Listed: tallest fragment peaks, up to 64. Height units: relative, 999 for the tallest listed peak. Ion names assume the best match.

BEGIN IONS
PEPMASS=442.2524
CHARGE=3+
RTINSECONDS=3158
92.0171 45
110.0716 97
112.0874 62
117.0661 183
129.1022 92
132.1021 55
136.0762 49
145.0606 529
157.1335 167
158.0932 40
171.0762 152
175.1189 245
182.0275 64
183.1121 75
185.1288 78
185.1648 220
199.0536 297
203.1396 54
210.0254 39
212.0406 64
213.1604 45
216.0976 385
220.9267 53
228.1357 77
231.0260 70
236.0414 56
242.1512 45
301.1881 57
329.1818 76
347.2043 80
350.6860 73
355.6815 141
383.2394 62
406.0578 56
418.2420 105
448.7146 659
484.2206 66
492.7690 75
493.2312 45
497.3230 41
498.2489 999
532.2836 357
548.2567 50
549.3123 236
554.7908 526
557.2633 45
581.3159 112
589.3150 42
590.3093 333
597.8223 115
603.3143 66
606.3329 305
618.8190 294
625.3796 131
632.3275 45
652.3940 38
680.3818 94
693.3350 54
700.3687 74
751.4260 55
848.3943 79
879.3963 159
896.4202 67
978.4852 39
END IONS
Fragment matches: 112.0874 is imm R-NH3 | 158.0932 is y1-NH3 | 175.1189 is y1 | 228.1357 is b2 | 347.2043 is y3 | 350.6860 is y7^2+ | 418.2420 is y4 | 492.7690 is y9^2+ | 497.3230 is b4 | 532.2836 is y5 | 549.3123 is y10^2+ | 597.8223 is y11-NH3^2+ | 603.3143 is y6 | 606.3329 is y11^2+ | 625.3796 is b5 | 700.3687 is y7
Proposed sequence: LNLRQPANATAR (0.99)
Modified residues: none
Matched intensity: 23%
Source protein: Carbamoyl phosphate synthase large chain (carB, P38100)
Precursor neutral mass: 1323.735 Da
Order taken from the database: T10-A11

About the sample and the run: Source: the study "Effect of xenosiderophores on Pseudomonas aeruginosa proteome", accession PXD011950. Taxon: Pseudomonas aeruginosa PAO1. Sample conditions: strain: PAO1; material: cell lysate; medium: iron-starvation medium. Protease used: trypsin. Instrument = Q Exactive.